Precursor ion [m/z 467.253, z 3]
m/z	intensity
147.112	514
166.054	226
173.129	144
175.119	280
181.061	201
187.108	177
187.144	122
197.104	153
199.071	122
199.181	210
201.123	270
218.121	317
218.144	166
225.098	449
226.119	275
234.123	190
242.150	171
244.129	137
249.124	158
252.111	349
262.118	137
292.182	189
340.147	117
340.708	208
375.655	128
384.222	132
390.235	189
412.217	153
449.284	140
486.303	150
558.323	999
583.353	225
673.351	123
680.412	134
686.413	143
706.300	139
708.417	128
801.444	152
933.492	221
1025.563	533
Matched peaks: y1 (147.112) | y4 (390.235) | y6 (558.323) | y7 (686.413) | y8 (801.444) | y4-NH3 2+ (187.108) | y10-NH3 (1025.563) | b3-H2O (340.147) | internal SGV-H2O (226.119) | internal SGV (244.129) | internal KPAS (384.222) | internal DKPA (412.217)
Ranking:
  EDLQLDKPASGVK (prob. 90%)
Chemical formula: C60H102N16O22 | Monoisotopic mass: 1398.7355 Da | Matched intensity: 39% | Backbone bonds with an ion: 5 of 12 | Species: Homo sapiens | Neutral mass: 1398.737 Da | Order not shown by the fragments: E1-L5, P8-A9, S10-V12

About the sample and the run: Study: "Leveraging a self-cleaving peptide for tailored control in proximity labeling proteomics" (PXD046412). Species sampled: Homo sapiens. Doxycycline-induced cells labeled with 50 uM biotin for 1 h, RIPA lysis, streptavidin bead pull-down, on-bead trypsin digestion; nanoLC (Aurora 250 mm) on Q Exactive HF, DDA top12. Enzymatic digestion was performed using trypsin. Measurements were performed with Q Exactive HF as the instrument. Fragments with a clear isotope pattern were recalculated as singly charged ions.